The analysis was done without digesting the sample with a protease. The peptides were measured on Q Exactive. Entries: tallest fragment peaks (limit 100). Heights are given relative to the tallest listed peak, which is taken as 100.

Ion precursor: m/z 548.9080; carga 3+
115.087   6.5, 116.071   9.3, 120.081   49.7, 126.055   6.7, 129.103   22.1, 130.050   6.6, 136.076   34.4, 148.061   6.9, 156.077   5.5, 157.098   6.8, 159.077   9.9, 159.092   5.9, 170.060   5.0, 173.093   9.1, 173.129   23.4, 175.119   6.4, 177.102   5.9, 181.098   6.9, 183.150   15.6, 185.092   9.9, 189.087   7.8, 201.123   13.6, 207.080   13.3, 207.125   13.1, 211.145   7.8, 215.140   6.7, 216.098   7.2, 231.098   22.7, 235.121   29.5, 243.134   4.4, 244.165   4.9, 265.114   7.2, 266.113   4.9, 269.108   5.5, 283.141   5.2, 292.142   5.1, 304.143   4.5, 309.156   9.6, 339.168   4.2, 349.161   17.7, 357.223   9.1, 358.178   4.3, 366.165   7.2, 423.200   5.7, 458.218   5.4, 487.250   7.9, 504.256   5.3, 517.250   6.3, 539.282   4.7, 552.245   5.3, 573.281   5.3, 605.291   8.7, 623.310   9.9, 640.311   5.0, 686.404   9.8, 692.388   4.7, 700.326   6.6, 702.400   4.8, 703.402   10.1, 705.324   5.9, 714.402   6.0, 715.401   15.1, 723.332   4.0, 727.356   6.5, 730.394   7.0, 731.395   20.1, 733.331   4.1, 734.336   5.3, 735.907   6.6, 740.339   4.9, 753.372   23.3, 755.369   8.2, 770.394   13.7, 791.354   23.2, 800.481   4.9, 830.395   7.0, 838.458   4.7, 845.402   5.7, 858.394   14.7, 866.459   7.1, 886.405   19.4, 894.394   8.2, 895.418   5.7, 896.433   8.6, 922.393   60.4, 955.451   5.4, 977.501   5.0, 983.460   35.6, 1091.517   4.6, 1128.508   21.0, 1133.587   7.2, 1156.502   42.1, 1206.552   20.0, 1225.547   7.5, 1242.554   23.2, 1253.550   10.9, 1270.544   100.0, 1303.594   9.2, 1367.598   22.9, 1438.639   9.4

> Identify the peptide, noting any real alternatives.
M[Oxidation]RPGFEGMPHNPAMG (confidence 99%)

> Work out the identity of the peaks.
  120.08 imm. F
  207.08 y(2)
  283.14 internal-NPA
  304.14 b(2)
  349.16 internal-PHN
  458.22 b(4)
  517.25 internal-PHNPA
  605.29 b(5)
  723.33 y(7)
  727.36 b(7)-CH4SO
  734.34 b(6)
  740.34 y(14)-H2O 2+
  791.35 b(7)
  858.39 b(8)-CH4SO
  894.39 a(8)
  922.39 b(8)
  955.45 b(9)-CH4SO
  1128.51 a(10)
  1156.50 b(10)
  1206.55 b(11)-CH4SO
  1242.55 a(11)
  1270.54 b(11)
  1367.60 b(12)
  1438.64 b(13)

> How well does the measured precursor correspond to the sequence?
By calculation the m/z is 548.9075, which means an error of +0.9 ppm.